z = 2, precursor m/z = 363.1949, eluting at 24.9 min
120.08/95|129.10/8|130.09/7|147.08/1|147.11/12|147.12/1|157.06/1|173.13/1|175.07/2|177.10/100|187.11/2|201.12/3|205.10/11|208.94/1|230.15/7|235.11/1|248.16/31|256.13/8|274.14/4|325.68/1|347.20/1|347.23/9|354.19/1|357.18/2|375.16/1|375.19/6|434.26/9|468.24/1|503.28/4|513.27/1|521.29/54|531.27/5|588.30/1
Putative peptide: GFSSVTK - 0.99
Modifications: none
Precursor mass error: -0.4 ppm
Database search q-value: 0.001
From protein: RE1-silencing transcription factor-like isoform X1 (LOC113493546, A0A7E5VGD5)
Protein's organism: Trichoplusia ni
Residues whose order the peaks leave open: G1-F2
Explained peaks: [(177.10, "a2"), (120.08, "imm(F)"), (521.29, "y5"), (248.16, "y2"), (147.11, "y1"), (205.10, "b2"), (434.26, "y4"), (347.23, "y3"), (256.13, "SSV-H2O internal"), (129.10, "y1-H2O"), (130.09, "y1-NH3"), (230.15, "y2-H2O"), (375.19, "SSVT internal"), (503.28, "y5-H2O"), (274.14, "SSV internal"), (201.12, "VT internal"), (175.07, "SS internal"), (187.11, "SV internal"), (354.19, "parent-H2O++"), (325.68, "y6-H2O++"), (235.11, "FS internal"), (157.06, "SS-H2O internal"), (173.13, "VT-CO internal"), (147.08, "SS-CO internal")]

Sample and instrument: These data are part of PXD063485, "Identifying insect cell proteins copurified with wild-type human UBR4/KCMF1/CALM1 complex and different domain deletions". The sample material stems from Trichoplusia ni. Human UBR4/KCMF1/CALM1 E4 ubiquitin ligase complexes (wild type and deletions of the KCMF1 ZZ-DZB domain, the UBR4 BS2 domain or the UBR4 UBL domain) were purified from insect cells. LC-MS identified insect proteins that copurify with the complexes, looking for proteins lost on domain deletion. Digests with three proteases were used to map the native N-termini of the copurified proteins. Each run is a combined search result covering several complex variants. Conditions of this sample: strain: High Five cells; material: purified recombinant human UBR4/KCMF1/CALM1 complex with copurified insect proteins; extract: HisTrap affinity and size-exclusion purification. Digested with trypsin. Acquisition: HCD on Orbitrap Exploris 480.